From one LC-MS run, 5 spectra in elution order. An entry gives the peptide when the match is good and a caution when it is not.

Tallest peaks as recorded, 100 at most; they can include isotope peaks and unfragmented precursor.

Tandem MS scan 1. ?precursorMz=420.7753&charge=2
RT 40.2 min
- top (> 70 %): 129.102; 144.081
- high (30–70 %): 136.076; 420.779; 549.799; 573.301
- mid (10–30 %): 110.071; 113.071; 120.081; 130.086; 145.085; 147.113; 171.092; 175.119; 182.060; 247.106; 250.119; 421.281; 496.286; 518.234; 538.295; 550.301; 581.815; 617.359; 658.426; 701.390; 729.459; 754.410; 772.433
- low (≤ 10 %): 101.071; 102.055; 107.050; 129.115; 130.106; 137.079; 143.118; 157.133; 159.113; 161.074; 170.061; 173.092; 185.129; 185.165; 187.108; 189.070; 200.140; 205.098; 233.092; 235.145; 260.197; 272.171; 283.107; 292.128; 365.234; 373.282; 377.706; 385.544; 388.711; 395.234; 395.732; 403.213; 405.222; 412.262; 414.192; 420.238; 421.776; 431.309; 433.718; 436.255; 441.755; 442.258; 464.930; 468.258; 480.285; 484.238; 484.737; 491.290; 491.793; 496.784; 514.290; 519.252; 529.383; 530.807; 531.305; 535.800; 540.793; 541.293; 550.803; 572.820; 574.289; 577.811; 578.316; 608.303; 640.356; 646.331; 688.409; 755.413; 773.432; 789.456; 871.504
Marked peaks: nothing assigned
Assignment: no peptide assigned
Precursor neutral mass: 839.536 Da

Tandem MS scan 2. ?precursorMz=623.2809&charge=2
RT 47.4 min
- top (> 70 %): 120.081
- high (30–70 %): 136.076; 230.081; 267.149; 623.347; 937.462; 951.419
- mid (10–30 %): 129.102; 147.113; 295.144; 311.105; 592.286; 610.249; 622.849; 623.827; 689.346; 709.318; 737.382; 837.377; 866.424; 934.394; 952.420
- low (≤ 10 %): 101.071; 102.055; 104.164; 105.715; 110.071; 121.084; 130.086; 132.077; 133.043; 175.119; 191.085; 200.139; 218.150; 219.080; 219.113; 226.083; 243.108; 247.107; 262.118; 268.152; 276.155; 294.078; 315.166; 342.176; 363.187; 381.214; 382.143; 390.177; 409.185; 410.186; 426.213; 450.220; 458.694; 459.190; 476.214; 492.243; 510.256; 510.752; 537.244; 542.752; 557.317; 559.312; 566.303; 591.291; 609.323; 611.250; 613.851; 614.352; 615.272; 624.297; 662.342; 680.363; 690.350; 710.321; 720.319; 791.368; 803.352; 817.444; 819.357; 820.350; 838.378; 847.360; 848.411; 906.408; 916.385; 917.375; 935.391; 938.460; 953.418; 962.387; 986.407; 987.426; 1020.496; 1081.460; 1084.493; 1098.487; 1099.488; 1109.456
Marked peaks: y1 = 175.119, y6 = 837.377, y7 = 951.419, y7^2 = 476.214, y8 = 1098.487, b2 = 295.144, b3 = 409.185, y6-H2O = 819.357, y6-NH3 = 820.350, y7-NH3 = 934.394, y8-NH3 = 1081.460, b6-H2O^2 = 390.177, a2 = 267.149, E immonium = 102.055, F immonium = 120.081, C(cam) immonium = 133.043, F immonium 13C = 121.084, a2 13C = 268.152, b3 13C = 410.186, y6 13C = 838.378, y7-NH3 13C = 935.391, y7 13C = 952.420, y7 13C2 = 953.418, y8 13C = 1099.488
Assignment: FFNMKENC[+57.0215]R
How sure: very low
Other contenders: none
Precursor neutral mass: 1244.547 Da

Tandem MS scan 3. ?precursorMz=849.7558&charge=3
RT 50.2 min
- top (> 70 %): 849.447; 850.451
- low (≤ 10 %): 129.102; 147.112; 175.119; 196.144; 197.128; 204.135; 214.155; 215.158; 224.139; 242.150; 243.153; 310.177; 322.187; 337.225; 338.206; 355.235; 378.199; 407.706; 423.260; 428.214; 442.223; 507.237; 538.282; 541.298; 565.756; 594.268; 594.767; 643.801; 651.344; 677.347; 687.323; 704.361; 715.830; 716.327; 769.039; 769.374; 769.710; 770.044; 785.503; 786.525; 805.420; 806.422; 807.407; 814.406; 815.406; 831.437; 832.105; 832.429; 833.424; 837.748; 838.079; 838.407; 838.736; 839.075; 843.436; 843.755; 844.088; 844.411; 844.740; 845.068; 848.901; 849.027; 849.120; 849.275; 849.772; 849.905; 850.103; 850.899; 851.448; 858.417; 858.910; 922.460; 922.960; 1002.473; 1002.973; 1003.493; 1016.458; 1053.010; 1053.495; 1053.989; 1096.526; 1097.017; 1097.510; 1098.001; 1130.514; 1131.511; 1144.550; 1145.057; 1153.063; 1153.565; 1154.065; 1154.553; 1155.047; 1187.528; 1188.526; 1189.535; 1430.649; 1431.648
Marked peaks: nothing assigned
Assignment: no reliable match
Precursor neutral mass: 2546.246 Da

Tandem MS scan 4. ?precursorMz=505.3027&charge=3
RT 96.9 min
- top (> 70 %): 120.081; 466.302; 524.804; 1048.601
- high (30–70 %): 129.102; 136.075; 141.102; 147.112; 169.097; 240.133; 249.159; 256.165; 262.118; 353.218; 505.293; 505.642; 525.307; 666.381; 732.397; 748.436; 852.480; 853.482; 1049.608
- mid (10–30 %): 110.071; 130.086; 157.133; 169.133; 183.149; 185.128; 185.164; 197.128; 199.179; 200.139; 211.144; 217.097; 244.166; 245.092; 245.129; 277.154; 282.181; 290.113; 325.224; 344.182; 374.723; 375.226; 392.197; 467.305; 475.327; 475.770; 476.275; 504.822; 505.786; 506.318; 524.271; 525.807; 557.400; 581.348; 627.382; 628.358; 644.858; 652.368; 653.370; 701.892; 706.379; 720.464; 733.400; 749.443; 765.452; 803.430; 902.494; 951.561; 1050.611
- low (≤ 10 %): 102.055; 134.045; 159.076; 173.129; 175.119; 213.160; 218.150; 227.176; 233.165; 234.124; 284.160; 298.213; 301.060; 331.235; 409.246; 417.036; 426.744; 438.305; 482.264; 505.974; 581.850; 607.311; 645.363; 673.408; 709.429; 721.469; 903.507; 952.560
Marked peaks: nothing assigned
Assignment: unknown
Precursor neutral mass: 1512.886 Da

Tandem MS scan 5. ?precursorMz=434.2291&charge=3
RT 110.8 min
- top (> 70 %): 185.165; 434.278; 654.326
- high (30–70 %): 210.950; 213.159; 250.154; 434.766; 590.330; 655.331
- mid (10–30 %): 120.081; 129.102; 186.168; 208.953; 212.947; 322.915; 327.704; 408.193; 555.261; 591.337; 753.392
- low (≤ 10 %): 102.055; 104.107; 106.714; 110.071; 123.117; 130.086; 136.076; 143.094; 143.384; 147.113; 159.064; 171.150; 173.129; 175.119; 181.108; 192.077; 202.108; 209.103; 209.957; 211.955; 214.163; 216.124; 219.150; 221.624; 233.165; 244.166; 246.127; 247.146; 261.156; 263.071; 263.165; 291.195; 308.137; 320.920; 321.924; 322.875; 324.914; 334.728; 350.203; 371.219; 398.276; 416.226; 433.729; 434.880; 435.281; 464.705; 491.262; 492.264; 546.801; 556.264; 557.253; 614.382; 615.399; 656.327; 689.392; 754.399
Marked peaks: nothing assigned
Assignment: no peptide assigned
Precursor neutral mass: 1299.665 Da

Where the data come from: The digest was prepared with trypsin. The instrument was Orbitrap Exploris 480, and the fragmentation method was HCD.